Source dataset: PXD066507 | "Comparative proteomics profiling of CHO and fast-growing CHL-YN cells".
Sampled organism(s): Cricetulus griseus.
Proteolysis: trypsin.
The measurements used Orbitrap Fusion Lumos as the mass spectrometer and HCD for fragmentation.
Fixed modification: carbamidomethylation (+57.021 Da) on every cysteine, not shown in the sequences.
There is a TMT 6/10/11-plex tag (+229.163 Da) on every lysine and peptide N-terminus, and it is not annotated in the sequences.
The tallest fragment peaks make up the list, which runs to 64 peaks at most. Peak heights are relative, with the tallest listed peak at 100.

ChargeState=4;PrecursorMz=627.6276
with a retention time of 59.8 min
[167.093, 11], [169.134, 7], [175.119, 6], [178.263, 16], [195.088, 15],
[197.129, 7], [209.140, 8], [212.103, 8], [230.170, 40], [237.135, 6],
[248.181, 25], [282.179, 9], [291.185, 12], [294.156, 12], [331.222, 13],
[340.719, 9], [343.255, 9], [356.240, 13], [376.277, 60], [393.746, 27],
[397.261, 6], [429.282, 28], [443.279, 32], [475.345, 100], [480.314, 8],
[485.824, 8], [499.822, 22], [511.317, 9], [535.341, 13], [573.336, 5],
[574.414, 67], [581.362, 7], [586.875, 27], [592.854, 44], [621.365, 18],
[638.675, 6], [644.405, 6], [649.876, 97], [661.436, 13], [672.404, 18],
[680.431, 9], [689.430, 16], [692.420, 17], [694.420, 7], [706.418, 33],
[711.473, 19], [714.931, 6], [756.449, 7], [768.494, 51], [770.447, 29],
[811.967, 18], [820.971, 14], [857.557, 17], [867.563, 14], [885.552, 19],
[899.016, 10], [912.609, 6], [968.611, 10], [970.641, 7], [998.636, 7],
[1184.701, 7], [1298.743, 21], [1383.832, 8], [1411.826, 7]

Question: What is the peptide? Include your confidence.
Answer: RFGVPVIADGGIQTVGHVVK
Est. probability: 0.99

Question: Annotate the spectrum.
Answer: 167.093 -> internal-GH-28, 169.134 -> internal-VP-28, 195.088 -> internal-GH, 197.129 -> internal-VP, 209.140 -> internal-HV-28, 230.170 -> whole tag, 237.135 -> internal-HV, 294.156 -> internal-VGH, 356.240 -> y4^2+, 376.277 -> y1, 393.746 -> b5^2+, 443.279 -> b6^2+, 475.345 -> y2, 499.822 -> b7^2+, 535.341 -> b8^2+, 573.336 -> b3-17, 574.414 -> y3, 592.854 -> b9^2+, 621.365 -> b10^2+, 649.876 -> b11^2+, 661.436 -> a4, 672.404 -> b4-17, 689.430 -> b4, 706.418 -> b12^2+, 711.473 -> y4, 768.494 -> y5, 770.447 -> b13^2+, 820.971 -> b14^2+, 857.557 -> a6, 867.563 -> y6, 885.552 -> b6, 899.016 -> b16^2+, 968.611 -> y7, 970.641 -> a7, 998.636 -> b7, 1184.701 -> b9, 1298.743 -> b11, 1383.832 -> a12, 1411.826 -> b12

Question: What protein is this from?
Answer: Inosine-5'-monophosphate dehydrogenase (Impdh1, A0A9J7F4T8), residues 414 to 433 (shared; other genes: 1).